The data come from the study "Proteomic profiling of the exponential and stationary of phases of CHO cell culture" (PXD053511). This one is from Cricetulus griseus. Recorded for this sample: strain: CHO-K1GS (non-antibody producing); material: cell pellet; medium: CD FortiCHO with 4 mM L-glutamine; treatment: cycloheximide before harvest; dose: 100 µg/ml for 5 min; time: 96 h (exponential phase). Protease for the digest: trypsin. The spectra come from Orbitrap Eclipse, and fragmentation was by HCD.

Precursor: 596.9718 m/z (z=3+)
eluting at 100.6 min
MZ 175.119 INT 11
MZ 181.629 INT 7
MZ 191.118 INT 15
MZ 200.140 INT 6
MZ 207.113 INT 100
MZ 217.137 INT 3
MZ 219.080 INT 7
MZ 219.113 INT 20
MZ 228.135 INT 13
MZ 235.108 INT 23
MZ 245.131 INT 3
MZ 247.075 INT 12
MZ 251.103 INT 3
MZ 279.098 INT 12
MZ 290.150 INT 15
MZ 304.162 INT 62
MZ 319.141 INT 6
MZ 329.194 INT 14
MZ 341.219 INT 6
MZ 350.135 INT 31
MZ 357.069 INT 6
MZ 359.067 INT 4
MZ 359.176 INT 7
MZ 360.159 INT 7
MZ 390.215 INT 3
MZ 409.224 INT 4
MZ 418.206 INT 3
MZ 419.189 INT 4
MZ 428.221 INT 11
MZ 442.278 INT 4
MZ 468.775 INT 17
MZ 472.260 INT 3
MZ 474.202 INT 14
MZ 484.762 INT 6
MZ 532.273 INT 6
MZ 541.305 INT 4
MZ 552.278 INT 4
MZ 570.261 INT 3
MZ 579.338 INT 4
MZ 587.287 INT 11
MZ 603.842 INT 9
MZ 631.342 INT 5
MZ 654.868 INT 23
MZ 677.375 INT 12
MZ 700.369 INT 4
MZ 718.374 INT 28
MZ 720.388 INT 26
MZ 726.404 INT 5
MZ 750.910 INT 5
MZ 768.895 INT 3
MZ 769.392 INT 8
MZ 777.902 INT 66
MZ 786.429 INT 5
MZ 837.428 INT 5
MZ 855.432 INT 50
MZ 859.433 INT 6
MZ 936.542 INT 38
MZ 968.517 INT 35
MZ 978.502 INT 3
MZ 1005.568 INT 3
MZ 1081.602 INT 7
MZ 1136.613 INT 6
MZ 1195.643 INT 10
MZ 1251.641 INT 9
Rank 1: AYDMLNIIHSVIDER (high)
Mods: none | Chemical formula: C78H125N21O25S | Theoretical neutral mass: 1787.8876 Da | Precursor error: +3.3 ppm | Cleavages seen: 14 of 14 | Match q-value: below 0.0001 | Measured neutral mass: 1787.894 Da | Residues whose order the peaks leave open: none
Ion assignments: 175.119 -> y1 | 304.162 -> y2 | 419.189 -> y3 | 532.273 -> y4 | 631.342 -> y5 | 718.374 -> y6 | 855.432 -> y7 | 428.221 -> y7++ | 968.517 -> y8 | 484.762 -> y8++ | 1081.602 -> y9 | 541.305 -> y9++ | 1195.643 -> y10 | 654.868 -> y11++ | 720.388 -> y12++ | 777.902 -> y13++ | 859.433 -> y14++ | 235.108 -> b2 | 350.135 -> b3 | 700.369 -> y6-H2O | 837.428 -> y7-H2O | 768.895 -> y13-H2O++ | 769.392 -> y13-NH3++ | 207.113 -> a2 | 200.140 -> internal LN-CO | 217.137 -> internal ML-CO | 219.080 -> internal DM-CO | 228.135 -> internal LN | 245.131 -> internal ML | 247.075 -> internal DM | 251.103 -> internal YD-CO | 279.098 -> internal YD | 341.219 -> internal LNI | 359.176 -> internal MLN | 360.159 -> internal DML | 472.260 -> internal MLNI | 474.202 -> internal DMLN
Looks chimeric with: FAAFFGNVPIFHIPGR (3+, m/z 597.32): 219.113 -> b2 | 290.150 -> b3 | 329.194 -> y3 | 442.278 -> y4 | 579.338 -> y5 | 726.404 -> y6 | 936.542 -> y8